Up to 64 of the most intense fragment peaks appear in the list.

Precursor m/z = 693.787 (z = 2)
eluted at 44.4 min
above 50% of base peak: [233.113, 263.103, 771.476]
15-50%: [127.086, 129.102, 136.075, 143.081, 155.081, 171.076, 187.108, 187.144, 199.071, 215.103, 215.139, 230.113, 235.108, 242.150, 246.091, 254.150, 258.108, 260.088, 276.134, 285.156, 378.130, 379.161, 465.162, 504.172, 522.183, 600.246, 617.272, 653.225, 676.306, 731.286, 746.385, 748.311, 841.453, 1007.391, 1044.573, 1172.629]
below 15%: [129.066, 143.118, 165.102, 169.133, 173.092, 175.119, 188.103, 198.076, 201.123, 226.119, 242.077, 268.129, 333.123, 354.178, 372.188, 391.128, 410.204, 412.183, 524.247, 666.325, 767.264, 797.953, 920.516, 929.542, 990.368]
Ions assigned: y2 (233.113), b3 (285.156), b4 (372.188), b6 (617.272), b7 (748.311), b10 (1007.391), y2-H2O (215.103), b3-NH3 (268.129), b4-H2O (354.178), b6-NH3 (600.246), b7-NH3 (731.286), b10-NH3 (990.368), a2 (129.102), internal GSD-H2O (242.077), internal GSD (260.088), internal SMN (333.123), internal DFD (378.130), internal MGSD (391.128), internal SDFD (465.162)
Candidate peptides: {"VGQSMNMGSDFDV": "99%"}
Modified residues: none; Chemical formula: C56H87N15O22S2; Calculated mass: 1385.5592 Da; Protein: Protein-glutamine gamma-glutamyltransferase 2 (TGM2, P21980); Protein positions: 479-491; Organism: Homo sapiens; Order taken from the database: V1-Q3, M5-N6, G8-D10, D12-V13

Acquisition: The sample derives from Homo sapiens. Proteins were cut into peptides with trypsin. Instrument used: Orbitrap Fusion Lumos. Fragmentation used: HCD.